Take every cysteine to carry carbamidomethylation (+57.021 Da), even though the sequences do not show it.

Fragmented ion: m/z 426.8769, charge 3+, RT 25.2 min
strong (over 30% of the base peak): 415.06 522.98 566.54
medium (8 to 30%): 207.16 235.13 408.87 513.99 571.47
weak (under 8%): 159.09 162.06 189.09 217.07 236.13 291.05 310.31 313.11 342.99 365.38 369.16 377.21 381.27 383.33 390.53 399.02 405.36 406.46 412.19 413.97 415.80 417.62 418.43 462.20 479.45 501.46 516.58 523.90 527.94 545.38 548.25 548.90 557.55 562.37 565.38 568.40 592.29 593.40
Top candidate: FSSIDHWTASK
Certainty: 99%
Alternative assignments: none close
Molecular formula: C58H83N15O18 | Cleavages seen: 4 of 10 | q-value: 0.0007 | Order not fixed by the main ion series: S3-D5, W7-K11
Interpreted peaks: 522.98 -> y(9)²⁺, 566.54 -> y(10)²⁺, 235.13 -> b(2), 207.16 -> a(2), 365.38 -> y(6)²⁺, 592.29 -> y(5)

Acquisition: The sample analysed here came from Trypanosoma brucei. Digestion: trypsin. MS instrument: LTQ Orbitrap | fragmentation: CID. Fragment tolerance: 0.5 m/z.